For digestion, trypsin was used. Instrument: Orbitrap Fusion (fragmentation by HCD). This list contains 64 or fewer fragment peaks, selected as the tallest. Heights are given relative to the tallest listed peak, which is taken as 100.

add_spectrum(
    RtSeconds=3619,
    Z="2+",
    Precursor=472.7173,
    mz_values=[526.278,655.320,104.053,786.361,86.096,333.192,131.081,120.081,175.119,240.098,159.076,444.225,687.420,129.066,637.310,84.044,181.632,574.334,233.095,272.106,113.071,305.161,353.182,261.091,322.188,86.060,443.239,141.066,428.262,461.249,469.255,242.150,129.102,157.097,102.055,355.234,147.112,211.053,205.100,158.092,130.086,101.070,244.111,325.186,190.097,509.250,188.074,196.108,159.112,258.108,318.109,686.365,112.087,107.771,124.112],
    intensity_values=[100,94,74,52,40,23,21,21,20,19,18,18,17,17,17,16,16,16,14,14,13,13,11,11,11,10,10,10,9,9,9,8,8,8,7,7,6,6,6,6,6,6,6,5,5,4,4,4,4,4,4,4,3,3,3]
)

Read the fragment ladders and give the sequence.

Precursor: m/z 472.7173; charge: 2+; neutral mass: 943.420 Da.

y fragments, read from the C-terminus, starting with one water and one proton (19.018):
y1 175.119: +156.101 = R
y2 322.188: +147.069 = F
y3 469.255: +147.067 = F
y4 526.278: +57.023 = G
y5 655.320: +129.042 = E
y6 786.361: +131.041 = M
MH+ exceeds the last y ion by 158.07, corresponding to a gap that could be A + S, or G + T

That gives <gap 158.07>MEGFFR; these steps do not settle the rest.

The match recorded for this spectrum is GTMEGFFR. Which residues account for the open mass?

- GT: calculated 158.069, observed 158.07
Whole peptide: calculated 943.422 Da, measured 943.420.

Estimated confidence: confident
Peak identities:
* 526.278 = y_4
* 655.320 = y_5
* 104.053 = immonium M
* 786.361 = y_6
* 131.081 = a_2
* 120.081 = immonium F
* 175.119 = y_1
* 159.076 = b_2
* 637.310 = y_5-H2O
* 84.044 = immonium E-H2O
* 233.095 = int(TM)
* 272.106 = b_3-H2O
* 305.161 = y_2-NH3
* 261.091 = int(ME)
* 322.188 = y_2
* 141.066 = b_2-H2O
* 469.255 = y_3
* 102.055 = immonium E
* 205.100 = int(TM-CO)
* 158.092 = y_1-NH3
* 509.250 = y_4-NH3
* 318.109 = int(MEG)
* 112.087 = immonium R-NH3